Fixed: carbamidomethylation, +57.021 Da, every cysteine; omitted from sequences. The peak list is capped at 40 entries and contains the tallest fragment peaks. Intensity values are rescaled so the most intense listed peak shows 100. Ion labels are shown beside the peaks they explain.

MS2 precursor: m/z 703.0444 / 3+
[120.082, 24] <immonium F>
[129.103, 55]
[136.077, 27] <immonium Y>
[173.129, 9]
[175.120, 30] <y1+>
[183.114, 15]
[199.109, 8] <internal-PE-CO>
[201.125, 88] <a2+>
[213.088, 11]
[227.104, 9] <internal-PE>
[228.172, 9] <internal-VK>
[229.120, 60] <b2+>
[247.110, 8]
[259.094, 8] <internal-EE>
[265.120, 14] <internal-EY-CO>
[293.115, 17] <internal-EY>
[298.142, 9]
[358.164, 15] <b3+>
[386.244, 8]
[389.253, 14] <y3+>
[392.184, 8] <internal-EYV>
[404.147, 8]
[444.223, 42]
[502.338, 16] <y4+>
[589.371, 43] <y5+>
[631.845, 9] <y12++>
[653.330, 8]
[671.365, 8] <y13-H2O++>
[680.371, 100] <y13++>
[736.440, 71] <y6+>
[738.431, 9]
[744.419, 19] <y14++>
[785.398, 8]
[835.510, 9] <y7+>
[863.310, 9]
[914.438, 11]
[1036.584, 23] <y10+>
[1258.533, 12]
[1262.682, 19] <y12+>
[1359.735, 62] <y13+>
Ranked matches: {"VEEYVKPPEGGSVFSIITR": "99%"}
Mass error: +5.5 ppm
Explained intensity: 76%
Protein match: P2X purinoceptor 2 (P2RX2, Q9UBL9)
Residues: 95-113
Likely also present: KDDMDEEISIYDGRWEIEELKENQVPGDR [z=5] - 444.223 is y4+, 785.398 is y7+, 863.310 is b7+, 914.438 is y8+

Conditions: Organism of origin: Homo sapiens. Ions fragmented via HCD.